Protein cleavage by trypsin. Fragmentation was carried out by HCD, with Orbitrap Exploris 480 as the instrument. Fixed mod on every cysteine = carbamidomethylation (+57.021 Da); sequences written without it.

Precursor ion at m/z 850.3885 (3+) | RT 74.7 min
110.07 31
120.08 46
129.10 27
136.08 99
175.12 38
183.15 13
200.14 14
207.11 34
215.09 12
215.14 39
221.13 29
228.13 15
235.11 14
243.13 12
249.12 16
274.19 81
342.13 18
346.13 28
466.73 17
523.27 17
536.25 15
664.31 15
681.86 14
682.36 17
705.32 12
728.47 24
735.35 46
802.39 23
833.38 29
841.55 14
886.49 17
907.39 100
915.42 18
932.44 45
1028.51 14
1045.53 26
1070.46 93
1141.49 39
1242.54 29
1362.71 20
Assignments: y1 175.12 | y4 536.25 | y5 664.31 | y6 735.35 | y8 907.39 | y9 1070.46 | y10 1141.49 | y11 1242.54 | b2 249.12 | b6 705.32 | b7 833.38 | b8 932.44 | b9 1045.53 | b8-NH3 915.42 | b9-NH3 1028.51 | a2 221.13 | internal VQ-CO 200.14 | internal AY-CO 207.11 | internal VQ 228.13 | internal AY 235.11 | imm. F 120.08 | imm. Y 136.08
Rank 1: TFNQDVQVIMMTAYGDAQTMER (firm, 99%)
Molecular formula: C107H169N29O37S3
Theoretical neutral mass: 2548.1396 Da
Error: +1.6 ppm
Explained intensity: 65%
Stretches of unproven order: T1-F2, N3-V6, G15-D16, T19-E21